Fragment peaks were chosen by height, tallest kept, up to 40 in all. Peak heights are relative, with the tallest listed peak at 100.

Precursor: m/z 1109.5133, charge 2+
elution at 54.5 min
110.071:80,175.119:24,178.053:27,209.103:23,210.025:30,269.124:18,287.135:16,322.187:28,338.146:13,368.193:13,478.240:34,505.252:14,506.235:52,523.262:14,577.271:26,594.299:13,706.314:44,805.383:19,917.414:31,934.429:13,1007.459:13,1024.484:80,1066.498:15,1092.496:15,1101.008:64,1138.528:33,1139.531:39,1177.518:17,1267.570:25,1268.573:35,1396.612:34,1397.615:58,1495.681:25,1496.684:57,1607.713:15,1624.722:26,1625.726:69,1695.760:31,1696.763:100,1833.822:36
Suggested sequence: QGTVHAEVEENPGSGQFEFR
Probability correct: 99%
Formula: C95H140N28O34
Precursor mass error: +1.5 ppm
Protein match: Mitochondrial import inner membrane translocase subunit Tim21 (Timm21, Q8CCM6)
Location: 203-222
Organism: Mus musculus
Annotated peaks: 110.071: imm. H, 175.119: y1, 209.103: int HA, 269.124: b3-H2O, 287.135: b3, 322.187: y2, 338.146: int HAE, 368.193: b4-H2O, 505.252: b5-H2O, 506.235: b5-NH3, 523.262: b5, 577.271: b6-NH3, 594.299: b6, 706.314: b7-NH3, 805.383: b8-NH3, 934.429: b9-NH3, 1007.459: y9-NH3, 1024.484: y9, 1101.008: prec-NH3++, 1138.528: y10, 1139.531: y10 isotope, 1177.518: b11-NH3, 1267.570: y11, 1268.573: y11 isotope, 1396.612: y12, 1495.681: y13, 1624.722: y14, 1695.760: y15

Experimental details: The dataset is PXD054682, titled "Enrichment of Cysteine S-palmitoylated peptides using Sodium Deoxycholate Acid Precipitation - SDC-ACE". The study's record names Acyrthosiphon pisum and Mus musculus. Sample conditions: material: tissue membrane protein fraction (pooled TMT mix of six tissues); tmt channels: kidney, heart, brain, liver, brown adipose tissue, white adipose tissue (2 replicates each), tissue mixture; extract: SDC-ACE enriched de-palmitoylated peptides; method: TMTpro labelling, high pH RP fractionation, Orbitrap Exploris 480, HCD; fraction: high pH fraction 02. The proteins underwent trypsin digestion. The peptide ions were fragmented by HCD.